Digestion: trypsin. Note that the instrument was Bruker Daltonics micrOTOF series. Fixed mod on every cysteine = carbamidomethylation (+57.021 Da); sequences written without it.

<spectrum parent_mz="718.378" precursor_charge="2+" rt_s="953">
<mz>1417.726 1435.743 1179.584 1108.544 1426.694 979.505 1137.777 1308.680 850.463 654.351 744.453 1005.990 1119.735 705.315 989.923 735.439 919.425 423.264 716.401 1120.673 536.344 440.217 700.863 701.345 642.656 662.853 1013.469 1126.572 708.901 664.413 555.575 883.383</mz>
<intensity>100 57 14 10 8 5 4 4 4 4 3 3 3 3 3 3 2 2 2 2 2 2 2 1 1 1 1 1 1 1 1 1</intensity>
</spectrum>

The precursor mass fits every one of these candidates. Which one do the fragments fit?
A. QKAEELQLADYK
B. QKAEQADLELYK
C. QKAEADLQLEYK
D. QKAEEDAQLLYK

Candidate D. Matched ions (b and y): 6 for A, 6 for B, 5 for C and 10 for D.

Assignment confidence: confident, 99%
Annotation: 423.264 y3; 536.344 y4; 664.413 y5; 735.439 y6; 850.463 y7; 979.505 y8; 1108.544 y9; 1179.584 y10; 654.351 y11++; 1126.572 b10; 440.217 b4-NH3; 883.383 b8-NH3; 1435.743 prec